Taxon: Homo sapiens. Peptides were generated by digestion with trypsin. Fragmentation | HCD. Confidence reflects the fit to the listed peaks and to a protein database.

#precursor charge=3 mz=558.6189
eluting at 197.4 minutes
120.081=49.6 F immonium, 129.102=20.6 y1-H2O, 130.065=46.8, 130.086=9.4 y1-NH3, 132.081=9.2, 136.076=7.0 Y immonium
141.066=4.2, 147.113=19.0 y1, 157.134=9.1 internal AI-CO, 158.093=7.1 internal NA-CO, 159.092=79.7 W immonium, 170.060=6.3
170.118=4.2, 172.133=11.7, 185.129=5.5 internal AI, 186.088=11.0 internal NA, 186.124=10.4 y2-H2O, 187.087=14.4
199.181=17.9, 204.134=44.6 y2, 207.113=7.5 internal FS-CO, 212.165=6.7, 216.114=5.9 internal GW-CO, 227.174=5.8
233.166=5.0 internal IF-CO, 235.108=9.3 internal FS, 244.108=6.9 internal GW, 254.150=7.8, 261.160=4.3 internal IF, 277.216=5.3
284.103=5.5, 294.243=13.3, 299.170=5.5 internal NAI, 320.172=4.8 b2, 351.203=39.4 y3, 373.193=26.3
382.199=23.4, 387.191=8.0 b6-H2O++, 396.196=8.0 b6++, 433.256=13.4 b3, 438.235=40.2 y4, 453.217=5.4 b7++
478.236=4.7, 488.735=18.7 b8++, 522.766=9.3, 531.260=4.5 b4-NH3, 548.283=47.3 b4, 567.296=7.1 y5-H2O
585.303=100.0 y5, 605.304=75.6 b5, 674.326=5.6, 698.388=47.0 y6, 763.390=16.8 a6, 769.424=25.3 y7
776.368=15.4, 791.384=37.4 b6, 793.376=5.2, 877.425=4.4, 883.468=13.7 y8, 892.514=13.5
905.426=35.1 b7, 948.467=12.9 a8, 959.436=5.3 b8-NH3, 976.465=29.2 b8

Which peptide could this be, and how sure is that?
RYLDGWNAIFSFGK
ID confidence: confident, 99%

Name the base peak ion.
m/z 585.303 is due to y5, that is, the last 5 residues (FSFGK), charge 1+.